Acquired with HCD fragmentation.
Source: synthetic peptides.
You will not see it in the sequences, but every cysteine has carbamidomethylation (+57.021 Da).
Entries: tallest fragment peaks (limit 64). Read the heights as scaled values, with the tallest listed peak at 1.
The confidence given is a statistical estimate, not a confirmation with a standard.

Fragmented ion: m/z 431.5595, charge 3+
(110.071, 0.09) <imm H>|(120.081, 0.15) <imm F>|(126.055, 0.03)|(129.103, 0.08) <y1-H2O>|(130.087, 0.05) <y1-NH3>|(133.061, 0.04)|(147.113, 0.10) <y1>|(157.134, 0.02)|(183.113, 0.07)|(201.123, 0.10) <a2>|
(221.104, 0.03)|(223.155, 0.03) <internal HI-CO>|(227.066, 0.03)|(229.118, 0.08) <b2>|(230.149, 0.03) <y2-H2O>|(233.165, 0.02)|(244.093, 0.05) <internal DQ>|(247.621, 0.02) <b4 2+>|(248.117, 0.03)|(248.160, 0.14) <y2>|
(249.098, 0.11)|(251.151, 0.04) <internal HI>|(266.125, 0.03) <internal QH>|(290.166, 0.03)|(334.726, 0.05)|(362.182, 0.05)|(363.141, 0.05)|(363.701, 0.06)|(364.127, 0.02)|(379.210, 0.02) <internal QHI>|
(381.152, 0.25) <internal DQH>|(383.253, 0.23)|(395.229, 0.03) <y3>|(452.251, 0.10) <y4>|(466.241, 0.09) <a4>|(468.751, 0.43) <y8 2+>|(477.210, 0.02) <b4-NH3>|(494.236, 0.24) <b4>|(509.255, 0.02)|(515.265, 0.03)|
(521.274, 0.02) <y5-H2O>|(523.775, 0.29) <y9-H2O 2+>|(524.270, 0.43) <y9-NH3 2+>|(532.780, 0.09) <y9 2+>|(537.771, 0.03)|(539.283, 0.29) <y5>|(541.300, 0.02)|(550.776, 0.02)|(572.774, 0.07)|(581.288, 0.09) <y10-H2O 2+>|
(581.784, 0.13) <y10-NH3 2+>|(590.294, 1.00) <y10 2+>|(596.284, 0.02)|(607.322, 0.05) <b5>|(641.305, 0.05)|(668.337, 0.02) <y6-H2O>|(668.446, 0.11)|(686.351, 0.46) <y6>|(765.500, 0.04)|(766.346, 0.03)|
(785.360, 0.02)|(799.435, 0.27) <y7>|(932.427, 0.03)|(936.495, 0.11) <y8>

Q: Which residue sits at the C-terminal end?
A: Residue: lysine (K).

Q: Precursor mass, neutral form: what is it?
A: By the relation M = (m/z − 1.00728) × 3, M is 1291.657 Da.

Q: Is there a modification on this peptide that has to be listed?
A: Modifications to report: none.

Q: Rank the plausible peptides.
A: LDQHIFSGFTK
Assignment confidence: secure, 99%

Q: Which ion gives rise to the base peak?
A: At m/z 590.294 the ion is y10 2+, which denotes the last 10 residues (DQHIFSGFTK), charge 2+.